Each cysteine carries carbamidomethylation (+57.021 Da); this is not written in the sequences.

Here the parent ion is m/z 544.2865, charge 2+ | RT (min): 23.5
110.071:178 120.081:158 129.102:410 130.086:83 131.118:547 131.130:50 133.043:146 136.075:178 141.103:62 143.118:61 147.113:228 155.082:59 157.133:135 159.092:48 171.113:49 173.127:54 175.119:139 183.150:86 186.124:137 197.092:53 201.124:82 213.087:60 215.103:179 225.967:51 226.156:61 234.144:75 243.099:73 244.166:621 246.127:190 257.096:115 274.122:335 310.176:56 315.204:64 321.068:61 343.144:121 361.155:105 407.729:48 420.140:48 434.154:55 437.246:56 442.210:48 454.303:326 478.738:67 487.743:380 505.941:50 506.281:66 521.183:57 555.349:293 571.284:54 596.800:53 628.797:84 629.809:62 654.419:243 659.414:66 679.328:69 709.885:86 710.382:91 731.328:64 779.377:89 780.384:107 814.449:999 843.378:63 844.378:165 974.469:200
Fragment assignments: 147.113 = y1 +K | 244.166 = y2 +P | 454.303 = y4 +PL | 555.349 = y5 +T | 654.419 = y6 +V | 814.449 = y7 +C | 407.729 = y7^2 | 487.743 = y8^2 +C | 274.122 = b2 +LC | 434.154 = b3 +C | 731.328 = b6 +VTP | 129.102 = y1-18 | 130.086 = y1-17 | 226.156 = y2-18 | 478.738 = y8-18^2 | 246.127 = a2 | 173.127 = VT-28 internal | 201.124 = VT internal | 321.068 = CC internal | 343.144 = CVT-18 internal | 361.155 = CVT internal | 420.140 = CCV internal | 521.183 = CCVT internal | 133.043 = immonium C(cam)
Peptide: LCCVTPLPK
Estimated confidence: firm
Mods: only the fixed ones
Monoisotopic mass: 1086.5566 Da
Precursor error: +1.7 ppm
Share of listed intensity explained: 56%
Backbone bonds with an ion: 8 of 8
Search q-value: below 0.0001
Measured neutral mass: 1086.558 Da
Order taken from the database: none

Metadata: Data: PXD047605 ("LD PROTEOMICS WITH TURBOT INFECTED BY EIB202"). Source organism: Scophthalmus maximus. The sample: material: liver lipid droplets; time: 48 hours post-injection; treatment: PBS injection (control). Digestion was done with trypsin. MS2 spectra: HCD, acquired on Q Exactive HF.